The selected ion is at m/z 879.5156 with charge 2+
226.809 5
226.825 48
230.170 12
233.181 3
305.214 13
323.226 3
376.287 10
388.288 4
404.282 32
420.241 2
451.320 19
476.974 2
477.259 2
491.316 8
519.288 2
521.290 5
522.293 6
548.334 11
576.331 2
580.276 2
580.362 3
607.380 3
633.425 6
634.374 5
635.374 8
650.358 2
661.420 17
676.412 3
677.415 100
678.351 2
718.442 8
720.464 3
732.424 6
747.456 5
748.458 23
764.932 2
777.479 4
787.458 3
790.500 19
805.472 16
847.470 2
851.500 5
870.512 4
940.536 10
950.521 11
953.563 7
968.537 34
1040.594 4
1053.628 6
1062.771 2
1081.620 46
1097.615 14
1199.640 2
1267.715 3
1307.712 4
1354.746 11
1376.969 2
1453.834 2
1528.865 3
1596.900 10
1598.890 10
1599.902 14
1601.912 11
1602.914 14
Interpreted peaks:
451.320 → y1 +K[TMTpro]
580.362 → y2 +E
677.415 → y3 +P
790.500 → y4 +L
953.563 → y5 +Y
1040.594 → y6 +S
1097.615 → y7 +G
1267.715 → y9 +GI
1354.746 → y10 +S
404.282 → b1 +[TMTpro]-V
491.316 → b2 +S
548.334 → b3 +G
661.420 → b4 +I
718.442 → b5 +G
805.472 → b6 +S
968.537 → b7 +Y
1081.620 → b8 +L
1307.712 → b10 +PE
787.458 → b6-H2O
950.521 → b7-H2O
376.287 → a1
633.425 → a4
777.479 → a6
940.536 → a7
1053.628 → a8
870.512 → parent-H2O^2+
305.214 → cleaved tag
Leading candidate: [TMTpro]-VSGIGSYLPEK[TMTpro]
P(correct): 99%
Calculated mass: 1757.0220 Da | Bond coverage: 10 of 10 | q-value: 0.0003 | Source protein: Beta-ketoacyl-[acyl-carrier-protein] synthase III (fabH, A0A150WE27) | Residues: 9-19 | Precursor neutral mass: 1757.017 Da | Order taken from the database: none

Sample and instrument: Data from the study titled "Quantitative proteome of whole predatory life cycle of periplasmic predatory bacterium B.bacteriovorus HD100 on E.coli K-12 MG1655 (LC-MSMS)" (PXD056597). The sample was prepared from Bdellovibrio bacteriovorus HD100. Protein digestion was performed with trypsin. The measurements were made on Orbitrap Fusion Lumos.